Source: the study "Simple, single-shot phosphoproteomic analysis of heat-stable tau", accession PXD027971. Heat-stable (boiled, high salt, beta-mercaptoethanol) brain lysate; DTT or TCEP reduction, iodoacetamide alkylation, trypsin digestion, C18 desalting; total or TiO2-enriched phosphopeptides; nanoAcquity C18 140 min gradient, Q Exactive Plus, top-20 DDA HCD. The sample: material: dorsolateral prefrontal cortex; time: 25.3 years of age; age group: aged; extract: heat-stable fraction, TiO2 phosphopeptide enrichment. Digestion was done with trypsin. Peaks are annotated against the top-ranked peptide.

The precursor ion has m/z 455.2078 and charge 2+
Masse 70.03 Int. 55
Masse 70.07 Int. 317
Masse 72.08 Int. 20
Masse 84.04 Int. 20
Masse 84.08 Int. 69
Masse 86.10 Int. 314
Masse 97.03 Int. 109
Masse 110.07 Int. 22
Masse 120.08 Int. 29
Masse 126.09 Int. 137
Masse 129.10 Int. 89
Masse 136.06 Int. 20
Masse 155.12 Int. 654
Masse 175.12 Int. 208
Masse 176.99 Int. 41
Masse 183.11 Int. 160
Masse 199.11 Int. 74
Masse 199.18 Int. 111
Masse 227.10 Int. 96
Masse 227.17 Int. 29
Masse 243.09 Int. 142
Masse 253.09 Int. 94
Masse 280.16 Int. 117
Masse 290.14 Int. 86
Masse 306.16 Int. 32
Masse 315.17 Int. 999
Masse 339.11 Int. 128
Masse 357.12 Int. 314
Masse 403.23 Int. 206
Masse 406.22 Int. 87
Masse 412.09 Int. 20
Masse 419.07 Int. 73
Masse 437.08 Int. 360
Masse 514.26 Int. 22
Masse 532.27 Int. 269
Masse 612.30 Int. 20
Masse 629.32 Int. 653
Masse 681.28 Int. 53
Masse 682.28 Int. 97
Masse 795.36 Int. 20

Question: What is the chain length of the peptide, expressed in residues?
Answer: Length: 7 residues.

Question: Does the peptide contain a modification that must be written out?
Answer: Yes. Present: phosphorylation on S1.

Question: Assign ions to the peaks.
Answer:
mz,ion
175.12,y1 +R
290.14,y2 +D
403.23,y3 +L
532.27,y4 +E
629.32,y5 +P
315.17,y5 2+
514.26,y4-H2O
612.30,y5-NH3
306.16,y5-H2O 2+
183.11,b2-H3PO4
280.16,b3-H3PO4
253.09,a2
406.22,prec-H3PO4 2+
199.11,int(PE-CO)
227.10,int(PE)
70.07,P immonium
84.04,E-H2O immonium
86.10,L/I immonium

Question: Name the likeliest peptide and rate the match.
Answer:
1. S(ph)LPELDR, 99%

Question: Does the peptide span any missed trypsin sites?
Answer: No missed sites.

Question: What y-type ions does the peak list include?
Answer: y1, y2, y3, y4 and y5.